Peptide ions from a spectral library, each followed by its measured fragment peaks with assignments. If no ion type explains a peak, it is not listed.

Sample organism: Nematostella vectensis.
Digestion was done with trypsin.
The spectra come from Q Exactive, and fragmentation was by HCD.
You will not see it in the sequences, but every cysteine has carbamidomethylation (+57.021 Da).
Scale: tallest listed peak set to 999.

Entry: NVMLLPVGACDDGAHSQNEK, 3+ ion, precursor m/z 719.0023
* 169.134; 263 "internal PV-CO"
* 183.149; 65 "internal LP-CO"
* 186.124; 713 "a2"
* 197.129; 102 "internal PV"
* 211.144; 82 "internal LP"
* 214.119; 518 "b2"
* 217.137; 158 "internal ML-CO"
* 228.134; 38 "internal VGA"
* 245.132; 202 "internal ML"
* 254.150; 107 "internal PVG"
* 258.146; 31 "y2-H2O"
* 276.155; 23 "y2"
* 317.165; 66 "a3"
* 325.187; 89 "internal PVGA"
* 345.159; 543 "b3"
* 390.197; 76 "y3"
* 458.242; 212 "b4"
* 571.326; 48 "b5"
* 605.289; 152 "y5"
* 630.748; 47 "y11^2+"
* 685.773; 24 "y13-H2O^2+"
* 694.779; 241 "y13^2+"
* 742.345; 125 "y6"
* 744.315; 96 "y14^2+"
* 783.836; 86 "y15-H2O^2+"
* 784.334; 102 "y15-H2O^2+ isotope"
* 792.838; 999 "y15^2+"
* 849.381; 160 "y16^2+"
* 870.404; 162 "y8"
* 985.433; 70 "y9"
* 1100.458; 64 "y10"
* 1260.494; 124 "y11"
* 1331.517; 40 "y12"
* 1371.528; 24 "y13-NH3"
* 1388.544; 158 "y13"
* 1487.612; 45 "y14"
Confidence: firm